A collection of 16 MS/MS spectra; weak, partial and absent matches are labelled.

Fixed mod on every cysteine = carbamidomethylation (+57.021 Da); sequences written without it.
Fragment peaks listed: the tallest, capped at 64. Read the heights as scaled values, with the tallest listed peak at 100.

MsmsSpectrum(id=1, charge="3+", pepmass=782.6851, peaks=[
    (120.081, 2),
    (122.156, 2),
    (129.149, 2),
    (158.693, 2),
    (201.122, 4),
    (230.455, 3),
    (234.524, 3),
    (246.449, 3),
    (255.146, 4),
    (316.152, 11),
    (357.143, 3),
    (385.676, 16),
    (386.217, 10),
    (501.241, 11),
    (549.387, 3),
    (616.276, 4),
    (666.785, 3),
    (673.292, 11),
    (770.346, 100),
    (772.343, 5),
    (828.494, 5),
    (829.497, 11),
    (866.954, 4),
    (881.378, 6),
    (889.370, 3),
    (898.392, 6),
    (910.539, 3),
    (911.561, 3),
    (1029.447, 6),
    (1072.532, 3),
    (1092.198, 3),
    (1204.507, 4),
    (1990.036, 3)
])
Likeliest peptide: TSLDEDEVSLDLMQPGDDNPR (very likely, 90%)
Peak labels: 386.217 [y3] | 501.241 [y4] | 616.276 [y5] | 673.292 [y6] | 770.346 [y7] | 385.676 [y7(2+)] | 898.392 [y8] | 1029.447 [y9] | 889.370 [b8] | 1204.507 [b11] | 255.146 [y2-17] | 881.378 [y8-17] | 201.122 [internal SL] | 316.152 [internal SLD]

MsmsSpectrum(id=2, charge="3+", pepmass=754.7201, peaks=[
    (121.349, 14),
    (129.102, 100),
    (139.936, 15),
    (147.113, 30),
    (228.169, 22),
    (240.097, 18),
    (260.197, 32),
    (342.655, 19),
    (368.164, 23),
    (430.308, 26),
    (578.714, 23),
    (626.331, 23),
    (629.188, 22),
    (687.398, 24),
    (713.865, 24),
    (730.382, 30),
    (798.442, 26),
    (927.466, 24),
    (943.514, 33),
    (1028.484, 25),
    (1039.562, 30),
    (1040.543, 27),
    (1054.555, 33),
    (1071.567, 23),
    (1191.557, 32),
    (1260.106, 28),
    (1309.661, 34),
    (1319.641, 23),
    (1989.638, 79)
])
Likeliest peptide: VKIEEMNTM(ox)VQQQQEAVIK (likely, 75%); else VKIEEM(ox)NTMVQQQQEAVIK (long shot, 15%)
Peak labels (best match): 147.113 [y1] | 260.197 [y2] | 430.308 [y4] | 687.398 [y6] | 943.514 [y8] | 1071.567 [y9] | 228.169 [b2] | 730.382 [b6] | 1191.557 [b10] | 1319.641 [b11] | 129.102 [y1-18] | 798.442 [y7-17] | 1054.555 [y9-17] | 927.466 [b8-18]

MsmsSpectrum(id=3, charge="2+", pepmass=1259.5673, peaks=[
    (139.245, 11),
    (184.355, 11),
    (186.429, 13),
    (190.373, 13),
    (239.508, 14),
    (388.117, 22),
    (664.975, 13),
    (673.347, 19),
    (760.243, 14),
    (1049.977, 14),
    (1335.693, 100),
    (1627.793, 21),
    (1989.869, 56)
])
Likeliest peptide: EM(ox)EEQDLYEPLVEHSSGPLGDK (toss-up, 60%)
Peak labels: 673.347 [y7] | 1335.693 [y13] | 1627.793 [y15] | 1989.869 [b17] | 388.117 [b3-18] | 760.243 [b6-18]

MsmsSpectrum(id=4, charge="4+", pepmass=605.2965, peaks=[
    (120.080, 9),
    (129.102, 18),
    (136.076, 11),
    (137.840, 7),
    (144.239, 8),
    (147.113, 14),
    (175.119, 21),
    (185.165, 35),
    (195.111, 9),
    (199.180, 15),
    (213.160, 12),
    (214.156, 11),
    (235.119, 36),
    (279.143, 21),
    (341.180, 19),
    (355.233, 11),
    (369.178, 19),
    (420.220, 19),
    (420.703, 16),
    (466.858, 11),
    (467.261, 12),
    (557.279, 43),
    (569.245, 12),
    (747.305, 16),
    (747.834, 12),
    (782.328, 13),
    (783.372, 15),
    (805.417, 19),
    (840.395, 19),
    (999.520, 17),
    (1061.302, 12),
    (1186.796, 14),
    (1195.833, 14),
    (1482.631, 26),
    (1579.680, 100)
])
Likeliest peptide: QSGIVLLQPHGMEGMGPEHSSAR (very likely, 90%)
Peak labels: 175.119 [y1] | 420.220 [y4] | 557.279 [y5] | 279.143 [y5(2+)] | 783.372 [y7] | 840.395 [y8] | 420.703 [y8(2+)] | 1482.631 [y14] | 1579.680 [y15] | 369.178 [b4-17] | 467.261 [b5-18] | 185.165 [internal IV-28] | 213.160 [internal IV] | 235.119 [internal PH] | 355.233 [internal LLQ]

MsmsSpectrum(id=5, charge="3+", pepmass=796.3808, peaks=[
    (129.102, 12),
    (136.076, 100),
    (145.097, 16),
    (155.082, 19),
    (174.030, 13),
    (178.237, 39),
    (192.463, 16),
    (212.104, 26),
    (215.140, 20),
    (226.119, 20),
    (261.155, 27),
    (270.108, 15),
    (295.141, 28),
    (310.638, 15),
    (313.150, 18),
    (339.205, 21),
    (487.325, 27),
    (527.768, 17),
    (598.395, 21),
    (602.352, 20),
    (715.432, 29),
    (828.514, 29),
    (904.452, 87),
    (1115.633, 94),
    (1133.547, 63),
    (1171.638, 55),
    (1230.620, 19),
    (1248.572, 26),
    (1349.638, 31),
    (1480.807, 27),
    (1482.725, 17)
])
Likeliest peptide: GMYQDM(ox)FPNTAGTEILDLLNK (toss-up, 55%); else GM(ox)YQDMFPNTAGTEILDLLNK (long shot, 35%)
Peak labels (best match): 261.155 [y2] | 487.325 [y4] | 602.352 [y5] | 715.432 [y6] | 828.514 [y7] | 1115.633 [y10] | 129.102 [y1-18] | 1480.807 [y14-18] | 295.141 [internal PNT-18] | 313.150 [internal PNT] | 136.076 [imm Y]

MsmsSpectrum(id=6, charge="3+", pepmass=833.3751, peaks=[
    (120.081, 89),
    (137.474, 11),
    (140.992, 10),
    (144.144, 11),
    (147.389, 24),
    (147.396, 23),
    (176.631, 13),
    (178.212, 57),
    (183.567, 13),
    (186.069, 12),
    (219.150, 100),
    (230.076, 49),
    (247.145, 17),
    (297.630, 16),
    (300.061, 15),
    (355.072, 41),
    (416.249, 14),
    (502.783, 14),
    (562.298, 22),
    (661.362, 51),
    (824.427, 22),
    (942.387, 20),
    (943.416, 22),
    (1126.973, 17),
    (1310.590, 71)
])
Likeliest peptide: FVDGLM(ox)IHSGDPCNDYVNTATR (toss-up, 60%)
Peak labels: 562.298 [y5] | 661.362 [y6] | 824.427 [y7] | 1310.590 [y11] | 247.145 [b2] | 219.150 [a2] | 230.076 [internal ND] | 120.081 [imm F]

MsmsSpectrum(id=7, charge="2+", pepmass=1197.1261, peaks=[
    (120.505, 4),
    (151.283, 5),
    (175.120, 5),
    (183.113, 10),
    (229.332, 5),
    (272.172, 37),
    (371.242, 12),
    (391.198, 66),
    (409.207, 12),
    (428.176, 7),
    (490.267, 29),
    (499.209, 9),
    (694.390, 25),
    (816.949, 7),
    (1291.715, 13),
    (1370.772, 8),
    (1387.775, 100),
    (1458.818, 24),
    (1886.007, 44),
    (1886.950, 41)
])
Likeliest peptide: (pyro)-QPVTVPASGDAPPGVNNPLEVVPR (very likely, 90%)
Peak labels: 175.120 [y1] | 272.172 [y2] | 371.242 [y3] | 1387.775 [y13] | 694.390 [y13(2+)] | 1458.818 [y14] | 409.207 [b4] | 391.198 [b4-18] | 490.267 [b5-18] | 428.176 [internal PASGD]

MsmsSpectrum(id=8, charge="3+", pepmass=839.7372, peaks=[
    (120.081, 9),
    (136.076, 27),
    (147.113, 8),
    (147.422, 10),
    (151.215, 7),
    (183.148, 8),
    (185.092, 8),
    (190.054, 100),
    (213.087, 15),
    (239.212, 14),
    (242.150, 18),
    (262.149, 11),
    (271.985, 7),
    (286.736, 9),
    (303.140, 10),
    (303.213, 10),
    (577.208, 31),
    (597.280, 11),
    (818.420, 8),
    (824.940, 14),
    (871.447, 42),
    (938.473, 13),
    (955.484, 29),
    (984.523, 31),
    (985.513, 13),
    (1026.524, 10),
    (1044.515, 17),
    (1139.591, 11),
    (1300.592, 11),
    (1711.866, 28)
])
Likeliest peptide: (ac)-M(ox)IQPDYPSAM(ox)GLLAHLNSDELK (very likely, 90%)
Peak labels: 147.113 [y1] | 818.420 [y7] | 955.484 [y8] | 1026.524 [y9] | 1139.591 [y10] | 1711.866 [y16] | 190.054 [b1] | 303.140 [b2] | 938.473 [y8-17] | 185.092 [internal PS] | 213.087 [internal PD] | 242.150 [internal IQ] | 136.076 [imm Y]

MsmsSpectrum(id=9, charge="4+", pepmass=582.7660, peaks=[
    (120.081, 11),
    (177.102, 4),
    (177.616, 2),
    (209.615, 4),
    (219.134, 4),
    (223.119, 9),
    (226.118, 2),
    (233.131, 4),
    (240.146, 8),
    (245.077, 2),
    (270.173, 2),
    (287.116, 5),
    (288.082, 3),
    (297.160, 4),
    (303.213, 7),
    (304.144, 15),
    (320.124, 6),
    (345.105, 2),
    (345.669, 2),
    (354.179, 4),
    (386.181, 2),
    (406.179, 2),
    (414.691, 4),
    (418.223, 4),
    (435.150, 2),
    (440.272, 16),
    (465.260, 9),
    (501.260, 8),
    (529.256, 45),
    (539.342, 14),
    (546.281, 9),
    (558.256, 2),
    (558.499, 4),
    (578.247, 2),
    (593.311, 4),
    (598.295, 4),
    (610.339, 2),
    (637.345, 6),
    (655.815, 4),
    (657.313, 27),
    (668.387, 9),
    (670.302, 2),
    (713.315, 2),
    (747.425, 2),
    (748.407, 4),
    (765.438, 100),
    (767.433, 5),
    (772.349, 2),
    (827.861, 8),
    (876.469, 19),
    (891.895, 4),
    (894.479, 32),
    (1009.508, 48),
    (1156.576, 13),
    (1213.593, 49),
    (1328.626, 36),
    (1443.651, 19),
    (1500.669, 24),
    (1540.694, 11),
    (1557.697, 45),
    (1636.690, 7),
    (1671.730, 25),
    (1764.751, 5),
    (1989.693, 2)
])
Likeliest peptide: M(ox)RPQQNGGDDGFDEPEVHRK (near certain, 98%)
Peak labels: 303.213 [y2] | 440.272 [y3] | 539.342 [y4] | 270.173 [y4(2+)] | 668.387 [y5] | 765.438 [y6] | 894.479 [y7] | 1009.508 [y8] | 1156.576 [y9] | 1213.593 [y10] | 1328.626 [y11] | 1443.651 [y12] | 1500.669 [y13] | 1557.697 [y14] | 1671.730 [y15] | 304.144 [b2] | 529.256 [b4] | 657.313 [b5] | 386.181 [b6(2+)] | 414.691 [b7(2+)] | 747.425 [y6-18] | 748.407 [y6-17] | 876.469 [y7-18] | 598.295 [y10-18(2+)] | 655.815 [y11-18(2+)] | 713.315 [y12-18(2+)] | 827.861 [y15-17(2+)] | 891.895 [y16-17(2+)] | 240.146 [b2-64] | 287.116 [b2-17] | 465.260 [b4-64] | 593.311 [b5-64] | 406.179 [b7-17(2+)] | 501.260 [a4] | 226.118 [internal PQ] | 245.077 [internal DE] | 288.082 [internal GDD] | 320.124 [internal DGF] | 345.105 [internal GGDD] | 354.179 [internal PQQ] | 435.150 [internal DDGF] | 120.081 [imm F]

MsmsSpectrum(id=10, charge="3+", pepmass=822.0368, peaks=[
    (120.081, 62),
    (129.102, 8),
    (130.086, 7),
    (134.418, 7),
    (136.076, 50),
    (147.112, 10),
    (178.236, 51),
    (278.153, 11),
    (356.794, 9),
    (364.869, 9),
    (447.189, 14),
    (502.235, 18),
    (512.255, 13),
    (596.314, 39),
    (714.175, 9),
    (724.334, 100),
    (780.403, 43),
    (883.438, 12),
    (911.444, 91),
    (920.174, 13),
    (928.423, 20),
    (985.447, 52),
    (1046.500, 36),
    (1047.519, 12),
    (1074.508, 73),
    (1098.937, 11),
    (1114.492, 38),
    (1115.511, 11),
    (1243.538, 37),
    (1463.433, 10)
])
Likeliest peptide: GRDVPAPSMYFEEGGFPDYAMK (near certain, 99%)
Peak labels: 147.112 [y1] | 278.153 [y2] | 512.255 [y4] | 724.334 [y6] | 928.423 [y8] | 985.447 [y9] | 1114.492 [y10] | 1243.538 [y11] | 596.314 [b6] | 780.403 [b8] | 911.444 [b9] | 1074.508 [b10] | 129.102 [y1-18] | 130.086 [y1-17] | 447.189 [internal PDYA] | 120.081 [imm F] | 136.076 [imm Y]

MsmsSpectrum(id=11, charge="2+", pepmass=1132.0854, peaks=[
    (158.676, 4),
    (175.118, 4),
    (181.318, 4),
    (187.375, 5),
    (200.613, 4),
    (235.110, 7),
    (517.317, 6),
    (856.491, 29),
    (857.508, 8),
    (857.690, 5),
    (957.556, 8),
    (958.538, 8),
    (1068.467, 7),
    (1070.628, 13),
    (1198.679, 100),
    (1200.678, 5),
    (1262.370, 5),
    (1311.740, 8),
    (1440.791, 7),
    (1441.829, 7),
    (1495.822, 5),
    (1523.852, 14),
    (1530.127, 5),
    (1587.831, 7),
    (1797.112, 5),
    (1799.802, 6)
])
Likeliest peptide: YAVNDLM(ox)EIGALTPLEQLTR (very likely, 90%)
Peak labels: 175.118 [y1] | 517.317 [y4] | 856.491 [y7] | 1070.628 [y9] | 1198.679 [y11] | 1311.740 [y12] | 1440.791 [y13] | 1587.831 [y14] | 235.110 [b2] | 1523.852 [y14-64]

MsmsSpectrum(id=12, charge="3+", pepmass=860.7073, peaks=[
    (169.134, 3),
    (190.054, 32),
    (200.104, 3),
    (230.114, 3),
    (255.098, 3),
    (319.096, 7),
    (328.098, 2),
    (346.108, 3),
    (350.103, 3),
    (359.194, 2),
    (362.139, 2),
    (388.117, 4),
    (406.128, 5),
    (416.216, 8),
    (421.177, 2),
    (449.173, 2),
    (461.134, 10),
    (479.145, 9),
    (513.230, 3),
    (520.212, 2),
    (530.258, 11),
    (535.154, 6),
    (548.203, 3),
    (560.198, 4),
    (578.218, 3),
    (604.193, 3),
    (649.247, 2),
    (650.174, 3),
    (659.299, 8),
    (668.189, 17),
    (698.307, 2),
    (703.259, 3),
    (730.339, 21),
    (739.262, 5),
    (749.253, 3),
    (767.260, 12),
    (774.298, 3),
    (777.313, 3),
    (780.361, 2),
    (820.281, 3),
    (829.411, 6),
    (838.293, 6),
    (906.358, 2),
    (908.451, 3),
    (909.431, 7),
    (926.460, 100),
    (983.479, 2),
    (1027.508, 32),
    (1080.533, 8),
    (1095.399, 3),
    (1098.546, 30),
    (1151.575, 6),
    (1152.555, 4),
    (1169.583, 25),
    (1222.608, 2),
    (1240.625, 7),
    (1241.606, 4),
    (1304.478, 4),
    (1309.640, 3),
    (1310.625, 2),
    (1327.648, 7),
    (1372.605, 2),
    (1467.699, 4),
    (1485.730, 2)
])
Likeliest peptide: (ac)-M(ox)ESM(ox)DVAQEGTSAAATPVAENGPDK (near certain, 99%)
Peak labels: 359.194 [y3] | 416.216 [y4] | 530.258 [y5] | 659.299 [y6] | 730.339 [y7] | 829.411 [y8] | 926.460 [y9] | 1027.508 [y10] | 1098.546 [y11] | 1169.583 [y12] | 1240.625 [y13] | 1327.648 [y14] | 1485.730 [y16] | 190.054 [b1] | 319.096 [b2] | 406.128 [b3] | 668.189 [b5] | 767.260 [b6] | 838.293 [b7] | 1095.399 [b9] | 513.230 [y5-17] | 908.451 [y9-18] | 909.431 [y9-17] | 1080.533 [y11-18] | 1151.575 [y12-18] | 1152.555 [y12-17] | 1222.608 [y13-18] | 1309.640 [y14-18] | 1310.625 [y14-17] | 1467.699 [y16-18] | 255.098 [b2-64] | 388.117 [b3-18] | 535.154 [b4-18] | 604.193 [b5-64] | 650.174 [b5-18] | 703.259 [b6-64] | 749.253 [b6-18] | 774.298 [b7-64] | 820.281 [b7-18] | 739.262 [a6] | 200.104 [internal AQ] | 230.114 [internal SAA] | 350.103 [internal SM(ox)D] | 362.139 [internal M(ox)DV] | 449.173 [internal SM(ox)DV] | 479.145 [internal ESM(ox)D]

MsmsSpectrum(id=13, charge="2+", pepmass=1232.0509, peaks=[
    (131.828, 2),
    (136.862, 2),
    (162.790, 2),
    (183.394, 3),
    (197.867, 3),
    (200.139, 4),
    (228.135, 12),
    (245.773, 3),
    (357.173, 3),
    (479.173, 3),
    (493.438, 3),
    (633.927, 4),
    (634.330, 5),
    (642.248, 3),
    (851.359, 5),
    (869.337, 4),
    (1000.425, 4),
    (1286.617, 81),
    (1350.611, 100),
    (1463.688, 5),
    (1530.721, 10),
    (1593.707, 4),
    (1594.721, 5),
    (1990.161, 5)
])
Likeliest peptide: NIEFDSYMIPQNEM(ox)TPTNFR (very likely, 90%)
Peak labels: 634.330 [y5] | 1350.611 [y11] | 1463.688 [y12] | 1594.721 [y13] | 228.135 [b2] | 357.173 [b3] | 1000.425 [b8] | 1286.617 [y11-64] | 851.359 [b7-18] | 200.139 [a2]

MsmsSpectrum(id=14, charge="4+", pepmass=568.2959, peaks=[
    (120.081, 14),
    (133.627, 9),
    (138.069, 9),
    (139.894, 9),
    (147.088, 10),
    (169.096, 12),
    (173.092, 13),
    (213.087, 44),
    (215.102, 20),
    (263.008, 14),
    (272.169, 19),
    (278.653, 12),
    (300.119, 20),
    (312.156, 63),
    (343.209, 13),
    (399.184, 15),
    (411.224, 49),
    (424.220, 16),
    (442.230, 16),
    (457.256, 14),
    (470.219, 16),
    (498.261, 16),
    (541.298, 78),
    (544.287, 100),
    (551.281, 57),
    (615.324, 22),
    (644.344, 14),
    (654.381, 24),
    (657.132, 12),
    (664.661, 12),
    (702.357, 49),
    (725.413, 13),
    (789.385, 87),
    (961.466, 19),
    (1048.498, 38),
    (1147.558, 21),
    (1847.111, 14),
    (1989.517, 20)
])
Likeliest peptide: VDLAAALASPDVVSTASSASNAPR (near certain, 99%)
Peak labels: 272.169 [y2] | 343.209 [y3] | 457.256 [y4] | 544.287 [y5] | 615.324 [y6] | 702.357 [y7] | 789.385 [y8] | 961.466 [y10] | 1048.498 [y11] | 1147.558 [y12] | 215.102 [b2] | 541.298 [b6] | 654.381 [b7] | 725.413 [b8] | 169.096 [internal AP] | 173.092 [internal TA] | 213.087 [internal PD] | 300.119 [internal SPD] | 312.156 [internal PDV] | 411.224 [internal PDVV]

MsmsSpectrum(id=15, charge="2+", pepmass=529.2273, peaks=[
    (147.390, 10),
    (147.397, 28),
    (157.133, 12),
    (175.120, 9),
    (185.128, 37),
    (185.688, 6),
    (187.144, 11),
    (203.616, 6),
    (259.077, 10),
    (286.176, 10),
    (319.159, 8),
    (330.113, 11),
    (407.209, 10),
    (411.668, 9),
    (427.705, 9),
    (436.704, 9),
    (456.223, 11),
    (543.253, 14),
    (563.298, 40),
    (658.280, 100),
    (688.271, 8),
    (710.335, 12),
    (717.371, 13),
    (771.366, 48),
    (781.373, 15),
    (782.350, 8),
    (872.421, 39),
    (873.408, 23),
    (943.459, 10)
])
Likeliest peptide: EM(ox)AM(ox)GVMTR (near certain, 99%)
Peak labels: 175.120 [y1] | 407.209 [y3] | 563.298 [y5] | 710.335 [y6] | 781.373 [y7] | 717.371 [y7-64] | 259.077 [b2-18] | 330.113 [b3-18]

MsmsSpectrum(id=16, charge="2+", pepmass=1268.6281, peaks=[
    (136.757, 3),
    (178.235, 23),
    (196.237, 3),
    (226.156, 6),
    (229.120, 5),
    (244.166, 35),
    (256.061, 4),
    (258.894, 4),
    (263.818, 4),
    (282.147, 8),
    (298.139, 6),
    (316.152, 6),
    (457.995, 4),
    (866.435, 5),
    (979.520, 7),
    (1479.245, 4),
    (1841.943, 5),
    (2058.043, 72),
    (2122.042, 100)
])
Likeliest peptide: IDSVPPSPSDTAIIM(ox)YTSGSTGVPK (toss-up, 60%)
Peak labels: 244.166 [y2] | 2122.042 [y21] | 229.120 [b2] | 316.152 [b3] | 226.156 [y2-18] | 2058.043 [y21-64] | 298.139 [b3-18] | 282.147 [internal PPS]

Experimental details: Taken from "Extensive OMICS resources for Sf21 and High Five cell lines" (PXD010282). The study's record names Spodoptera frugiperda and Trichoplusia ni. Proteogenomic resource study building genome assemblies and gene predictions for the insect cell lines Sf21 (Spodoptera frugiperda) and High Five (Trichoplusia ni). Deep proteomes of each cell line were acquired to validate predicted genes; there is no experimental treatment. enzyme=trypsin. Where isotope peaks gave a fragment's charge, it was converted to its singly charged m/z.